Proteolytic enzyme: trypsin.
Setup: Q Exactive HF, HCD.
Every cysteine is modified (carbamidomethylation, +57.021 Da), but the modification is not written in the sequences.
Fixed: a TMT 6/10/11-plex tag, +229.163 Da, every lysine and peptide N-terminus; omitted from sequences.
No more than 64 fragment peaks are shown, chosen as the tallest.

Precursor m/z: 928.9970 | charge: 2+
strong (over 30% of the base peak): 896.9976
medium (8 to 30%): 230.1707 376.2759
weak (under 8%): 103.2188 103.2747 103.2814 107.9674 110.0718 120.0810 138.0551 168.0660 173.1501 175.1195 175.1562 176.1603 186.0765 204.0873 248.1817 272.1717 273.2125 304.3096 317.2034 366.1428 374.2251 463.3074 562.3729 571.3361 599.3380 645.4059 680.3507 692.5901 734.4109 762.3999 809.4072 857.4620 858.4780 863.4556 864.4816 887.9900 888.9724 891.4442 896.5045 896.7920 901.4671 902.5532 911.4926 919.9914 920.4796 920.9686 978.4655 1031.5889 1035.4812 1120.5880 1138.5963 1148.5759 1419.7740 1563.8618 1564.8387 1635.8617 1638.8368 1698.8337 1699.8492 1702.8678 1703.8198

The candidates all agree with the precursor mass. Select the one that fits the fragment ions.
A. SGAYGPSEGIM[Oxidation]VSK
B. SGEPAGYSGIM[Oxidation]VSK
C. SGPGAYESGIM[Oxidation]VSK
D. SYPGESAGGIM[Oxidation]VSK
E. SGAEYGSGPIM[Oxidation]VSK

C, that is, SGPGAYESGIM[Oxidation]VSK.

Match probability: 0.99
Identified fragments:
y1	376.2759
y2	463.3074
y3	562.3729
b1	317.2034
b2	374.2251
b5	599.3380
b6	762.3999
b7	891.4442
b8	978.4655
b9	1035.4812
b10	1148.5759
y7-64	902.5532
y8-64	1031.5889
y12-64	1419.7740
a5	571.3361
a10	1120.5880
precursor-64(2+)	896.9976
precursor-18(2+)	919.9914
precursor-17(2+)	920.4796
whole tag	230.1707